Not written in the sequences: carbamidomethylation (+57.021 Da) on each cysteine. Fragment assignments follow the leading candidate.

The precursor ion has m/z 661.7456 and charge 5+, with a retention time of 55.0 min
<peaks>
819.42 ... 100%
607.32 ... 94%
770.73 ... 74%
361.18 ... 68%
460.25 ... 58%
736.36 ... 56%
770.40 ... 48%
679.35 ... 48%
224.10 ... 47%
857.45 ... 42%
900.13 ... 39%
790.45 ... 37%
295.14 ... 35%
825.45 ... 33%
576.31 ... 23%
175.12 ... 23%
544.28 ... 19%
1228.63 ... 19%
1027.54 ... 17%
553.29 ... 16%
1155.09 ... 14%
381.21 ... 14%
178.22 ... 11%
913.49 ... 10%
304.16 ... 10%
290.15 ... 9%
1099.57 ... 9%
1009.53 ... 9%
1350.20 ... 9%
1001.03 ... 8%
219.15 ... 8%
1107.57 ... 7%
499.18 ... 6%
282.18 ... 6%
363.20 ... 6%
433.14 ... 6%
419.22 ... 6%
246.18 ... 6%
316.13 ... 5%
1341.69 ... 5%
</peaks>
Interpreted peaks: y1 +R (175.12), y2 +D (290.15), y3 +A (361.18), y4 +V (460.25), y5 +F (607.32), y5++ (304.16), y6 +E (736.36), b10++ (544.28), b13++ +NGV (679.35), b16++ +WGL (857.45), b22++ (1155.09), b22+++ (770.40), b23++ +F (1228.63), b23+++ (819.42), b25+++ +IE (900.13), b22+++ M+1 (770.73)
Proposed peptide: GVSPDPQRHLNGVWGLGERPGVFIEFVADR
Estimated confidence: 0.90
Molecular formula: C149H226N44O42
Calculated monoisotopic mass: 3303.6901 Da
Share of listed intensity explained: 68%
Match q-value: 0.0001
Protein: Probable M18 family aminopeptidase 2 (apeB, I7FLC6)
Residues: 160-189
Species: Mycolicibacterium smegmatis
Measured neutral mass: 3303.692 Da

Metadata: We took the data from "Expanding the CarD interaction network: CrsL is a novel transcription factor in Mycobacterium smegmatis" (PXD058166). Species sampled: Mycolicibacterium smegmatis. FLAG pull-downs were used to find interaction partners of the essential transcription factor CarD and of ApeB in Mycobacterium smegmatis. Eluates from CarD-FLAG, ApeB-FLAG and untagged wild-type strains were analysed at exponential and stationary growth phase, one run each. Conditions of this sample: material: cells; genotype: ApeB-FLAG; treatment: anhydrotetracycline induction; dose: 10 ng/mL anhydrotetracycline; time: stationary phase (24 h); medium: Middlebrook 7H9 with 0.2% glycerol and 0.05% Tween 80; extract: anti-FLAG immunoprecipitation eluate. Cleaved with trypsin. Instrument used: Orbitrap Fusion Lumos. Fragmentation used: HCD.